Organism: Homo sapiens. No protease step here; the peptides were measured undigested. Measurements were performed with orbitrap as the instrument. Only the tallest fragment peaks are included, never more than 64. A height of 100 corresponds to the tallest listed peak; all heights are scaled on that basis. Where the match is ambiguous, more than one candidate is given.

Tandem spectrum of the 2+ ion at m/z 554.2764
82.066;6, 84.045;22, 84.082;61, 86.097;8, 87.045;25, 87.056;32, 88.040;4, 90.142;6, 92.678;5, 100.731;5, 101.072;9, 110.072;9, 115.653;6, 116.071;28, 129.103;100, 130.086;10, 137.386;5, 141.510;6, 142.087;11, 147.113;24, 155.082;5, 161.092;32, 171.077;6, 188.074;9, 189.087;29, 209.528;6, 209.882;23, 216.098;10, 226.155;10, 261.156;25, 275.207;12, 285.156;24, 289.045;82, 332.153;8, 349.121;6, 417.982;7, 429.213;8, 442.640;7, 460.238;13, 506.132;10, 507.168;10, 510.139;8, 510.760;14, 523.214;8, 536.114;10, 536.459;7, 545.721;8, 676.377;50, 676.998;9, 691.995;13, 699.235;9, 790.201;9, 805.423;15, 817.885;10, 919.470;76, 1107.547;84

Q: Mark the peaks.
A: 147.113 = y(1) +K, 275.207 = y(2) +K, 676.377 = y(6), 805.423 = y(7) +E, 919.470 = y(8) +N, 460.238 = y(8)++, 510.760 = y(9)++ +T, 189.087 = b(2) +ST, 129.103 = y(1)-H2O, 130.086 = y(1)-NH3, 171.077 = b(2)-H2O, 161.092 = a(2), 1107.547 = p, 84.045 = imm(E-H2O), 84.082 = imm(K-NH3), 87.056 = imm(N)

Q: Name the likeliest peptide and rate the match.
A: {"STNEGMNVKK": "99%"}

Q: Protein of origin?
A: Glutamate receptor ionotropic, NMDA 2A (GRIN2A, Q12879), residues 445 to 454.